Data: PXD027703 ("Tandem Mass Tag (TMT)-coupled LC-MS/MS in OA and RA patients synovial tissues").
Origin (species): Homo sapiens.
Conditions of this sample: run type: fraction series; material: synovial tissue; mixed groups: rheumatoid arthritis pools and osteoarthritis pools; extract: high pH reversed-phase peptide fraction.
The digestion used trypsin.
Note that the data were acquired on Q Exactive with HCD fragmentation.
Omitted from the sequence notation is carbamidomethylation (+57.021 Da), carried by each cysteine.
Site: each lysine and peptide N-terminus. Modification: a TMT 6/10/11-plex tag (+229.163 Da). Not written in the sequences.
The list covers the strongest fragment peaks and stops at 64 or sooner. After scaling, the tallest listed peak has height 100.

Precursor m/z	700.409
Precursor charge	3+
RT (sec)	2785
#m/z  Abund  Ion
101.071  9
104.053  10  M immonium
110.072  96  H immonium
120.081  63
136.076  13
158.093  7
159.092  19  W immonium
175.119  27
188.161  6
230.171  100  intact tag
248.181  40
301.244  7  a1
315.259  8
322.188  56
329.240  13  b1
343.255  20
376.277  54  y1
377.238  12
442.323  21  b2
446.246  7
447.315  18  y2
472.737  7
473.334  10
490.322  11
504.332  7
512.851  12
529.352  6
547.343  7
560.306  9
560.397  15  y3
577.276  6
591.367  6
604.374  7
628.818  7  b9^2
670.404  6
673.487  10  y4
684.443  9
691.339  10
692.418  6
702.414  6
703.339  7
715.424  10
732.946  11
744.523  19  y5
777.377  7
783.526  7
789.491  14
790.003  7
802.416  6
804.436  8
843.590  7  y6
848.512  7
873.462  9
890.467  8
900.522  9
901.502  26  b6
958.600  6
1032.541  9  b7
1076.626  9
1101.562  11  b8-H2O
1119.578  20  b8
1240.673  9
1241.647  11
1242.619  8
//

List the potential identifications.
1) VIWSADMSHVALLAK 99%

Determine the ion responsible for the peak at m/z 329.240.
At m/z 329.240: b1, corresponding to the first residue (V), charge 1+.